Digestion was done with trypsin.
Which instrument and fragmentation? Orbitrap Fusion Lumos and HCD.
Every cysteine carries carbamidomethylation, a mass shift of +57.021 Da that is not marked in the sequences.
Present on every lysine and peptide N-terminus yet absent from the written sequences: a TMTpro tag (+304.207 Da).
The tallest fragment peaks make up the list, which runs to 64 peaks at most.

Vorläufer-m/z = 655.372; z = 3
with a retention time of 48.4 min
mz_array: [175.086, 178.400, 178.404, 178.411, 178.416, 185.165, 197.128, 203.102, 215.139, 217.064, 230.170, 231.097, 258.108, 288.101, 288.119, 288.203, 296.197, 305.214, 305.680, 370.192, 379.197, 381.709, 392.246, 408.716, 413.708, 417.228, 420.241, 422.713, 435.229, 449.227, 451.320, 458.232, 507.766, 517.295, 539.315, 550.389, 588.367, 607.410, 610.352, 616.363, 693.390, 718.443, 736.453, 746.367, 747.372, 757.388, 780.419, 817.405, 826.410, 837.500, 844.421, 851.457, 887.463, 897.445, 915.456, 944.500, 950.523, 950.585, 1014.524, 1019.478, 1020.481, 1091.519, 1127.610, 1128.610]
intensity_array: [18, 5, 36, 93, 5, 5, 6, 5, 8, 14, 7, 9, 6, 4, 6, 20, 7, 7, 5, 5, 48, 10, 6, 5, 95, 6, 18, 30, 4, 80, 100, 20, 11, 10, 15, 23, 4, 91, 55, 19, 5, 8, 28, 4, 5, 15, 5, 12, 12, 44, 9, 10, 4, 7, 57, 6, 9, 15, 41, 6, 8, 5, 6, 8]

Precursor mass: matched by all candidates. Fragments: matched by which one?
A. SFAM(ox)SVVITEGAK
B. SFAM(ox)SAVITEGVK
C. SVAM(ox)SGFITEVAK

B
Counting the matched b and y ions gives 6 for A, 14 for B and 2 for C.

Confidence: 99%
Labelled peaks: {"197.13": "internal-IT-H2O", "203.10": "internal-TE-CO", "215.14": "internal-IT", "231.10": "internal-TE", "288.12": "internal-TEG", "305.21": "intact tag", "392.25": "b1", "451.32": "y1", "539.32": "b2", "550.39": "y2", "607.41": "y3", "610.35": "b3", "693.39": "b4-CH4SO", "718.44": "y4-H2O", "736.45": "y4", "757.39": "b4", "780.42": "b5-CH4SO", "826.41": "b5-H2O", "837.50": "y5", "844.42": "b5", "851.46": "b6-CH4SO", "887.46": "a6", "897.45": "b6-H2O", "915.46": "b6", "950.52": "b7-CH4SO", "950.59": "y6", "1014.52": "b7", "1127.61": "b8", "1128.61": "b8 iso1"}